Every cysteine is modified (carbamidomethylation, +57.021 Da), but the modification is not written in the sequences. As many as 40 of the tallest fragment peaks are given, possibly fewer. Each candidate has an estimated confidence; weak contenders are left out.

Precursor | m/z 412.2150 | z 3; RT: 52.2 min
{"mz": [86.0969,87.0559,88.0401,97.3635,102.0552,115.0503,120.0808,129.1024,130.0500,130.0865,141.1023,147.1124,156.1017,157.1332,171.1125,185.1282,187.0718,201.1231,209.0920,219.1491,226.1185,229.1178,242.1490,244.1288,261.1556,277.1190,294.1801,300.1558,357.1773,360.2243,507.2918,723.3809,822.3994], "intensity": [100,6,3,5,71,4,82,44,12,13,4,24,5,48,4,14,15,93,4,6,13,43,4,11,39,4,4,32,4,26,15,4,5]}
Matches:
1. DIALGEEFVNK, probability 99%
Theoretical neutral mass: 1233.6241 Da
Mass error: -0.8 ppm
Share of listed intensity explained: 92%
From protein: Malate dehydrogenase (mdh, P61891)
Residues: 302-312
Organism: Escherichia coli
Precursor neutral mass: 1233.623 Da
Residues whose order the peaks leave open: D1-I2, G5-E7
Peak identities: imm. L/I = 86.0969; imm. N = 87.0559; a1 = 88.0401; imm. E = 102.0552; imm. F = 120.0808; y1-H2O = 129.1024; y1-NH3 = 130.0865; y1 = 147.1124; IA-CO internal = 157.1332; LG internal = 171.1125; IA internal = 185.1282; GE internal = 187.0718; a2 = 201.1231; b2 = 229.1178; ALG internal = 242.1490; y2-NH3 = 244.1288; y2 = 261.1556; EF internal = 277.1190; b3 = 300.1558; y3 = 360.2243; y4 = 507.2918; y7 = 822.3994

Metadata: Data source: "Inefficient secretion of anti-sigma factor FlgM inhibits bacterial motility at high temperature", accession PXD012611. Sample organism: Escherichia coli. Experimental condition: run type: fraction series; material: cells; pool: peptides of all growth temperatures (37°C and 42°C); extract: high pH reversed-phase peptide fraction. Protein digestion was performed with trypsin. Mass spectrometer: Q Exactive.